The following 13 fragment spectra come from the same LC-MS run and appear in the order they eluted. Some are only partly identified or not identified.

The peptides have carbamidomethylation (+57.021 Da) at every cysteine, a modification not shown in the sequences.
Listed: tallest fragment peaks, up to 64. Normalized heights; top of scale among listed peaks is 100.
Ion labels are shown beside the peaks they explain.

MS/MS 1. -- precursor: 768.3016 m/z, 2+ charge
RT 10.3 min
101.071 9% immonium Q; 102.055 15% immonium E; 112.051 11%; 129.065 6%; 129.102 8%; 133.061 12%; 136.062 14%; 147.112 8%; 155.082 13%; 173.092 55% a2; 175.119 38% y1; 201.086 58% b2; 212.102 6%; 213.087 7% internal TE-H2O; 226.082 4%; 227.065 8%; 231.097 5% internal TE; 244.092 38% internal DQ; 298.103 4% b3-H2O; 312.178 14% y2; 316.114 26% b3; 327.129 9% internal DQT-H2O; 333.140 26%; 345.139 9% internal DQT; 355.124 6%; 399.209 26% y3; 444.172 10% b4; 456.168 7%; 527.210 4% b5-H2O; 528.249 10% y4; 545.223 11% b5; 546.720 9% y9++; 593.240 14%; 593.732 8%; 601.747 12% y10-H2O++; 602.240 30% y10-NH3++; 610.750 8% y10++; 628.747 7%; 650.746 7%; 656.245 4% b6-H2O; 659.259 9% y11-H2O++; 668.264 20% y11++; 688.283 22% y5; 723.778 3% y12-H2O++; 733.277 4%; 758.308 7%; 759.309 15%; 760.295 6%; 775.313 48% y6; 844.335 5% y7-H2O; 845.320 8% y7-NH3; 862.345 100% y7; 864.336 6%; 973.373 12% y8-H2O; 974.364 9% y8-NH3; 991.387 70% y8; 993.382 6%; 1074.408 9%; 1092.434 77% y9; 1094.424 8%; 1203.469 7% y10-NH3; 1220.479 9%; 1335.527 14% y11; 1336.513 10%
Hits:
- AEDQTESSCESHR, 0.99
Chemical formula: C57H90N20O28S
Taxon: Homo sapiens
Residues the ladder does not order: A1-E2

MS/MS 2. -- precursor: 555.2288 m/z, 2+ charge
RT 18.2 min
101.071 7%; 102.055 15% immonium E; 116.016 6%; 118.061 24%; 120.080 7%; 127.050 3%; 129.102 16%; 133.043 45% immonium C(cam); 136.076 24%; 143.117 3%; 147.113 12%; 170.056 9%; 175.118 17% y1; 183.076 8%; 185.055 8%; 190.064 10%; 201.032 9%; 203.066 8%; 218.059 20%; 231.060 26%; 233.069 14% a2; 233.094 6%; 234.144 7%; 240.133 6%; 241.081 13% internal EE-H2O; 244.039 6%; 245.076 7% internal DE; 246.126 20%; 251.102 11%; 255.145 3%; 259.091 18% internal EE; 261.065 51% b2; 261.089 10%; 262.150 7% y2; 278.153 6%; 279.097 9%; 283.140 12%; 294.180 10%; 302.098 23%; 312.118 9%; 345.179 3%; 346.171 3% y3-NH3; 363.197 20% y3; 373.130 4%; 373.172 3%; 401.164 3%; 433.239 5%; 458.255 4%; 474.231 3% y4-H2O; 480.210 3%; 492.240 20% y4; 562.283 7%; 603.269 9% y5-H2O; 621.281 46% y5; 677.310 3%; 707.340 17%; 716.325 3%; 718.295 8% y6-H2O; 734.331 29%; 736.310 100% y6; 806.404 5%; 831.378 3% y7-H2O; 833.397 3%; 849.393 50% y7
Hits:
- (carb)-GCLDEETSR, 0.99
Chemical formula: C41H68N14O20S
Taxon: Homo sapiens
Residues the ladder does not order: G1-C2
Probably co-isolated: DDAVVQSDMK (2+, m/z 554.25): 147.113 is y1, 231.060 is b2, 278.153 is y2, 302.098 is b3, 401.164 is b4, 480.210 is y4, 707.340 is y6, 806.404 is y7

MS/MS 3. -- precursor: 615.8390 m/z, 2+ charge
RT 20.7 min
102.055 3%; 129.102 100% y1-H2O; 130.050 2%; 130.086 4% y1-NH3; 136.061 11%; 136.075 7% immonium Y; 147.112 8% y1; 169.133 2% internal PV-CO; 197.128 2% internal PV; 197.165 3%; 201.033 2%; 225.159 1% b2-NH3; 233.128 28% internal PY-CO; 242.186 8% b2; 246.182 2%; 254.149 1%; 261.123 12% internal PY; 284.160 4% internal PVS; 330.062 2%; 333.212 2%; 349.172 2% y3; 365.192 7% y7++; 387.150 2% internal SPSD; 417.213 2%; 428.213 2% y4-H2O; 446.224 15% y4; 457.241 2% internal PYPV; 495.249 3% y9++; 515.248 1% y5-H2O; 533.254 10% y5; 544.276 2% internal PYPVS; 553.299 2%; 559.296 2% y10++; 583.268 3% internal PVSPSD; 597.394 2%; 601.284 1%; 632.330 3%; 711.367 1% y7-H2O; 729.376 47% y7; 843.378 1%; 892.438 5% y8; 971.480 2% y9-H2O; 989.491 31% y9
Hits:
- LKPYPVSPSDK, 0.99
Chemical formula: C57H91N13O17
Taxon: Homo sapiens
Residues the ladder does not order: P5-V6, S9-D10

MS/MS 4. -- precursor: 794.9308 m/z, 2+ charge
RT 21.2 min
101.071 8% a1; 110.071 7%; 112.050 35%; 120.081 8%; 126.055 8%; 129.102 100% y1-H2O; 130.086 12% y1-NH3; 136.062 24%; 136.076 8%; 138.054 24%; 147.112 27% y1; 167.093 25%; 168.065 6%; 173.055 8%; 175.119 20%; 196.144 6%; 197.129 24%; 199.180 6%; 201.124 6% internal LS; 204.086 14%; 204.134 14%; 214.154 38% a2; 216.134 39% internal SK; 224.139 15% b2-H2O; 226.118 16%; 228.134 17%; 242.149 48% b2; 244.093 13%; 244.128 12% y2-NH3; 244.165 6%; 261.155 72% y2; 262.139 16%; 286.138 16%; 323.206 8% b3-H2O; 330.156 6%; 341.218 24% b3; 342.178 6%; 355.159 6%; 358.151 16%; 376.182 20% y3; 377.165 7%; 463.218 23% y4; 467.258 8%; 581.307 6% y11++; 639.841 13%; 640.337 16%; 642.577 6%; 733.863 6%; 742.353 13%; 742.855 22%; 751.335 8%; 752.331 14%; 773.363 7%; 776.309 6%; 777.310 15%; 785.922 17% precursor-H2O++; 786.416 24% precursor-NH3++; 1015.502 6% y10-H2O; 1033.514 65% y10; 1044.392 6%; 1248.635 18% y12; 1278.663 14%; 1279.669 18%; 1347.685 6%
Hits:
- QLVSKPLSSSVSN(deam)NK, 0.70
- QLVSKPLSSSVSNN(deam)K, 0.30
Same sequence; the site is what is uncertain.
Taxon: Homo sapiens

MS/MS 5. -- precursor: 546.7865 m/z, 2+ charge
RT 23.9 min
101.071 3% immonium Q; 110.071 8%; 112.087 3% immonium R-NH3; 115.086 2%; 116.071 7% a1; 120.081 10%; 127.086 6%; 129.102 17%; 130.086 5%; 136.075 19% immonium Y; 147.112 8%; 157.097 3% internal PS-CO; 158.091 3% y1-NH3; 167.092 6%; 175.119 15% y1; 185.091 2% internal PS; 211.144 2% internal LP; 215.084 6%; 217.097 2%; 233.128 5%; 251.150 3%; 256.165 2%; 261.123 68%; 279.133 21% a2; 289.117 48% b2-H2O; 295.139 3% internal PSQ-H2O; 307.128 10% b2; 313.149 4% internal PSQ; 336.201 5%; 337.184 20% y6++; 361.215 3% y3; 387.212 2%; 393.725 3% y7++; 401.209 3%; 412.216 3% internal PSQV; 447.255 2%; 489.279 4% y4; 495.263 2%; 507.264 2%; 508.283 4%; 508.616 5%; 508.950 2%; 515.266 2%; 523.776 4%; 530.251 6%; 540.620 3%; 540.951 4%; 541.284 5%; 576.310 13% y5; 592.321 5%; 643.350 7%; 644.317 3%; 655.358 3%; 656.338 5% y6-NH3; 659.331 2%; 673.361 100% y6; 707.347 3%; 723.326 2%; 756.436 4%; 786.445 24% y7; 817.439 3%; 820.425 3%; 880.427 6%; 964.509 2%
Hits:
- (ac)-TYLPSQVSR, 0.99
Chemical formula: C48H77N13O16
Taxon: Homo sapiens
Residues the ladder does not order: T1-Y2, V7-S8

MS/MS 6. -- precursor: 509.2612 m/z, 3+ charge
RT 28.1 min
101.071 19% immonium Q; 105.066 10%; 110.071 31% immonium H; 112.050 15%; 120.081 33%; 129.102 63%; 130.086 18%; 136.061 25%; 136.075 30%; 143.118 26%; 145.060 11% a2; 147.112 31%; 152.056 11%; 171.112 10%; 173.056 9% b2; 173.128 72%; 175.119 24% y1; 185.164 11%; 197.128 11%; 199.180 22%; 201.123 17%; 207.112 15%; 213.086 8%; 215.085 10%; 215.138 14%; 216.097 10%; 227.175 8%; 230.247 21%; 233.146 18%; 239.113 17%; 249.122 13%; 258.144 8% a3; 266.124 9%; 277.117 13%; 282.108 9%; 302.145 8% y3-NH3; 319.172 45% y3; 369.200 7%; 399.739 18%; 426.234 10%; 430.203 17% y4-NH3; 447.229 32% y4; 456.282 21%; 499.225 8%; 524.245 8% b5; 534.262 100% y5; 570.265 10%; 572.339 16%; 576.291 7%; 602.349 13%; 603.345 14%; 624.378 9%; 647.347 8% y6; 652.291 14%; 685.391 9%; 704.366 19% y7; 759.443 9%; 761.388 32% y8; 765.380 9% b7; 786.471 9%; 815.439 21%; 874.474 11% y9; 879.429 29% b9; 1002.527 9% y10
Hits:
- N(deam)GLTHQLGGLSQGSR, 0.99
Chemical formula: C62H104N22O23
Taxon: Homo sapiens
Residues the ladder does not order: N1-G2, L3-H5, G13-S14

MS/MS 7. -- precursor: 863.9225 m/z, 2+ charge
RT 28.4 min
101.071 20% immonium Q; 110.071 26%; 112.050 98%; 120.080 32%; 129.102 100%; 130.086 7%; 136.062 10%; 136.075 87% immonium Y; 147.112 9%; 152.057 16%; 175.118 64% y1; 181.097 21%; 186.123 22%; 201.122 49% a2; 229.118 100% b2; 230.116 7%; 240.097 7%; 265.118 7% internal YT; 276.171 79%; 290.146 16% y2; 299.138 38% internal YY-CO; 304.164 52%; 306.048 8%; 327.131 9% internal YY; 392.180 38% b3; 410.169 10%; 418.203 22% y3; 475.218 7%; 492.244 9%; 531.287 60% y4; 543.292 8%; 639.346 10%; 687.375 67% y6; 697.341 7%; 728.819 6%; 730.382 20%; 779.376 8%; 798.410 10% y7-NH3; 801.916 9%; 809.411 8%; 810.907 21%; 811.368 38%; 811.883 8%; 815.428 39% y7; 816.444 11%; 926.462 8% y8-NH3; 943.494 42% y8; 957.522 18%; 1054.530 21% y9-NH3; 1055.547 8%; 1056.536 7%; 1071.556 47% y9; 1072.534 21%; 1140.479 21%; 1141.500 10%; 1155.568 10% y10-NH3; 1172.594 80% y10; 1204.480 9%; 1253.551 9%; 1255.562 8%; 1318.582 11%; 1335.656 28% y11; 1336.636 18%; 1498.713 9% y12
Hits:
- VEYYTQQQGVLQDR, 0.99
Chemical formula: C75H115N21O26
Taxon: Homo sapiens
Residues the ladder does not order: V1-E2, G9-V10

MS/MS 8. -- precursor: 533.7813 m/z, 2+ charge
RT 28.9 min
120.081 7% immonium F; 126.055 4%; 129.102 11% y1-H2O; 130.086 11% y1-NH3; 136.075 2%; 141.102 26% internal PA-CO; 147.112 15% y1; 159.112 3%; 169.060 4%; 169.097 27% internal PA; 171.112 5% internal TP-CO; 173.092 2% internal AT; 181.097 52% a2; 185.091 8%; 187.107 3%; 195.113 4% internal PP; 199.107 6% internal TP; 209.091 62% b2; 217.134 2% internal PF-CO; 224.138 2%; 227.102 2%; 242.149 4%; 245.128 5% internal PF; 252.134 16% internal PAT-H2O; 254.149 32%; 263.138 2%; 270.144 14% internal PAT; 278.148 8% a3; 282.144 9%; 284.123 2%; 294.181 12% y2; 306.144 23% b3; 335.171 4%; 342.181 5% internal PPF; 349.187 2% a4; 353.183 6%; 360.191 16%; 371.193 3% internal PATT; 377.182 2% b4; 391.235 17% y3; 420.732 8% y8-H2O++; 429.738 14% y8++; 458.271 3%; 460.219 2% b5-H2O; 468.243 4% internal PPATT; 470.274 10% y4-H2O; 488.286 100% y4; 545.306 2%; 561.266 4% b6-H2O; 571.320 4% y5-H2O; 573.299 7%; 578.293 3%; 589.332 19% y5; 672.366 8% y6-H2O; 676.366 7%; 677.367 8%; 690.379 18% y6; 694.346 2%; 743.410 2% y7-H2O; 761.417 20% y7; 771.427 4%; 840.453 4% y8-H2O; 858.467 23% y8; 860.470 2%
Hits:
- (pyro)-QPPATTPPFK, 0.99
Chemical formula: C51H75N11O14
Taxon: Homo sapiens
Residues the ladder does not order: Q1-P2

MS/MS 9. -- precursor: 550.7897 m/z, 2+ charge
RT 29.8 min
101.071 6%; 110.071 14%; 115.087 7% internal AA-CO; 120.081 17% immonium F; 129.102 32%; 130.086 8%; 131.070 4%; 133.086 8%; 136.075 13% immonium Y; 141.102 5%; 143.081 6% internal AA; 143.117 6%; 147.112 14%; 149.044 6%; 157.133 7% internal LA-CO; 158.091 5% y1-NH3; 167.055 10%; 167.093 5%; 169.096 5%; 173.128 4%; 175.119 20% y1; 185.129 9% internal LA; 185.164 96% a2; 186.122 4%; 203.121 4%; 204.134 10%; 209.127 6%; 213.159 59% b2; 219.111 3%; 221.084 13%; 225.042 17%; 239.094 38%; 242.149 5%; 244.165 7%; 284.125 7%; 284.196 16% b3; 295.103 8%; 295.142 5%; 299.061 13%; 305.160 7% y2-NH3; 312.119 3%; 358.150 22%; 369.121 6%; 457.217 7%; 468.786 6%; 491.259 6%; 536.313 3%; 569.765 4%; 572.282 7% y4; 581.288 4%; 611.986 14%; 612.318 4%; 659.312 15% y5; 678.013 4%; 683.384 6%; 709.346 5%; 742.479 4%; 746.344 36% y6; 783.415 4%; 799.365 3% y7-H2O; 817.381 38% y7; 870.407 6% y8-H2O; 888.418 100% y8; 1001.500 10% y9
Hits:
- VLAASSSYFR, 0.99
Chemical formula: C50H77N13O15
Taxon: Homo sapiens
Residues the ladder does not order: S7-F9

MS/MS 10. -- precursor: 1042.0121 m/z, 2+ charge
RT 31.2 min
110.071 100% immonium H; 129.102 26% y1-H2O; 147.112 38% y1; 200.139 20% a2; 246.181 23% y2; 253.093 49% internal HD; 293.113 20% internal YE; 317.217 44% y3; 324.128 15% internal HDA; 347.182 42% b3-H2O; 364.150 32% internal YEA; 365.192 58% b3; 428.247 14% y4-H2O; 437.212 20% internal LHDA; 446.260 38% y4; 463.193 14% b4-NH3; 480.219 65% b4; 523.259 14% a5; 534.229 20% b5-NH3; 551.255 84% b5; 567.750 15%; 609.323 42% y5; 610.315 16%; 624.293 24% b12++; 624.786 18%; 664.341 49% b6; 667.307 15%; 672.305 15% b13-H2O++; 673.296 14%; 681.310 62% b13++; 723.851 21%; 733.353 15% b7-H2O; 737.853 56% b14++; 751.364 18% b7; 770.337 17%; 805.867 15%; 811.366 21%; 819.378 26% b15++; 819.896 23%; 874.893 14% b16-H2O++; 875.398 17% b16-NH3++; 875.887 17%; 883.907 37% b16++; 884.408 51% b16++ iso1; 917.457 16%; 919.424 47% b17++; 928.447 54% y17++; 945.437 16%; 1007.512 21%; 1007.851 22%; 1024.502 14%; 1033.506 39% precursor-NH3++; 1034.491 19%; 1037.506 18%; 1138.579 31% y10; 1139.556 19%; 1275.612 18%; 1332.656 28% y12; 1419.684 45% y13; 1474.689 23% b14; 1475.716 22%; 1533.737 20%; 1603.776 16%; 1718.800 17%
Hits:
- NLHDALSGHTSNNIYEAVK, 0.99
Chemical formula: C89H139N27O31
Taxon: Homo sapiens
Residues the ladder does not order: N1-L2, G8-H9, T10-N12

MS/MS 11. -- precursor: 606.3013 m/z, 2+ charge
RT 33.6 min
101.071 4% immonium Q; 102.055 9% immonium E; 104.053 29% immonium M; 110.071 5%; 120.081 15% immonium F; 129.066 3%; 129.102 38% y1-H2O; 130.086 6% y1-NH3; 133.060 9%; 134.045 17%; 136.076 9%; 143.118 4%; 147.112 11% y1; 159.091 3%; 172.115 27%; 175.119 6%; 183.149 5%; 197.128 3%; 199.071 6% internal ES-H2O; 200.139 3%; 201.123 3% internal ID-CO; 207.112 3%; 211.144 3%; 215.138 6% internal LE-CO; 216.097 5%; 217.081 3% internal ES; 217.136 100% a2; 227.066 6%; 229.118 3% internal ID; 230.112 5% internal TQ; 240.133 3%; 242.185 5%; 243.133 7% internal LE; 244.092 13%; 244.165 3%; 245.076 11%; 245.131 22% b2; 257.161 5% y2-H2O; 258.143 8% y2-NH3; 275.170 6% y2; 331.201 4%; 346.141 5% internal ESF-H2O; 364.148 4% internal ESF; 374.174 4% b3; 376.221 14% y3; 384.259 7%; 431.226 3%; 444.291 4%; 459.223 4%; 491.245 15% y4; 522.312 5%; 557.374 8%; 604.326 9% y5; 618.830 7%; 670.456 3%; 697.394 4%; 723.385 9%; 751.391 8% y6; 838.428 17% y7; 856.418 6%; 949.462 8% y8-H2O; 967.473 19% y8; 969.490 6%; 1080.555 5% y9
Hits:
- MLESFIDTQK, 0.99
Chemical formula: C53H86N12O18S
Taxon: Homo sapiens
Residues the ladder does not order: none

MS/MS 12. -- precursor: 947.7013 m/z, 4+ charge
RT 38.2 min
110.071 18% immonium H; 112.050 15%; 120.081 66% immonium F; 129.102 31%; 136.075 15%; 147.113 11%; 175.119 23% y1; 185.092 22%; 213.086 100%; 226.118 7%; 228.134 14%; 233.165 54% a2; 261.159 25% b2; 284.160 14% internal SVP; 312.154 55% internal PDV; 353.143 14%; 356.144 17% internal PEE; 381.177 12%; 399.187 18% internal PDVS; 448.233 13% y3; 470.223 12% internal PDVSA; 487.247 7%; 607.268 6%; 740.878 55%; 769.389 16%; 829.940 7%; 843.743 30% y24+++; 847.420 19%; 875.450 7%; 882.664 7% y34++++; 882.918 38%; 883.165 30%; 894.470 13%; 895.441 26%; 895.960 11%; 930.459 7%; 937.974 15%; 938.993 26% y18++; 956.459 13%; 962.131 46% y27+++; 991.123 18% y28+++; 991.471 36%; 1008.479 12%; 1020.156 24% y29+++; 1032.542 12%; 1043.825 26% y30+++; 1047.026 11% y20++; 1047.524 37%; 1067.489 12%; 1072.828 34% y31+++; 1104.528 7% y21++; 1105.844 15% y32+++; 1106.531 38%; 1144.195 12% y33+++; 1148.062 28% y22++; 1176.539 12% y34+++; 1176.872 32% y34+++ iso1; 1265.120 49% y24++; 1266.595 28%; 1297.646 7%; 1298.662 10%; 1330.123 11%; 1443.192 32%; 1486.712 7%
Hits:
- FLPDVSASSPEEPHSDSEGAGSGARPHLLSVPELCR, 0.90
Chemical formula: C161H251N47O57S
Taxon: Homo sapiens
Residues the ladder does not order: F1-L2, P10-E12, P13-H14, S17-E18, G19-E33, L34-C35

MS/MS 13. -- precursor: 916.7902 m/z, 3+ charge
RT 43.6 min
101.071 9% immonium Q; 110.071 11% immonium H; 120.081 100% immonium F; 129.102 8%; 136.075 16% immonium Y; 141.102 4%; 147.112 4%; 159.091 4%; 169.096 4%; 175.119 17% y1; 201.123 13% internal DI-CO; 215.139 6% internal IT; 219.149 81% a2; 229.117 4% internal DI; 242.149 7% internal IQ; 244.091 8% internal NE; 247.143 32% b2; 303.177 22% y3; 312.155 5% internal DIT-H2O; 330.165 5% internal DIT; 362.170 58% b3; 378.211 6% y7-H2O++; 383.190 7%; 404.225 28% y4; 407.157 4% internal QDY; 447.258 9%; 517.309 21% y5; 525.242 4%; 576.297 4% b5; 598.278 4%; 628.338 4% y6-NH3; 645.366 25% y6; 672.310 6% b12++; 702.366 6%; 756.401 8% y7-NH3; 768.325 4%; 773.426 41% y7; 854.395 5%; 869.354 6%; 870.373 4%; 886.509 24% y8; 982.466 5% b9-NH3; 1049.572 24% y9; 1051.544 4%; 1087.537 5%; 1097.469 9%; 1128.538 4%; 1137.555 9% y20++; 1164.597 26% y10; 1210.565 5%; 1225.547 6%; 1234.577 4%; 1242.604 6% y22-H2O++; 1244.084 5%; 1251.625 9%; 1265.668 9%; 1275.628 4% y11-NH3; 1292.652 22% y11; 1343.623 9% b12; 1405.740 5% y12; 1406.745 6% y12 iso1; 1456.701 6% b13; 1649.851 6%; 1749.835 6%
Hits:
- FVDITATNHTNEIQDYLQQLTGAR, 0.99
Chemical formula: C119H186N34O41
Taxon: Homo sapiens
Residues the ladder does not order: F1-V2, A6-E12, G22-A23

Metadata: Organism(s): Homo sapiens. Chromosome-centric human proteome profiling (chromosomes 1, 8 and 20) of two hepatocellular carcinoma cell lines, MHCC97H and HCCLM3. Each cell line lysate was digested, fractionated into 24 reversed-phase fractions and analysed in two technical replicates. Recorded for this sample: run type: fraction series; strain: MHCC97H; material: cells; health: hepatocellular carcinoma; method: Q Exactive, data-dependent LC-MS/MS. Precursor fragmentation: HCD.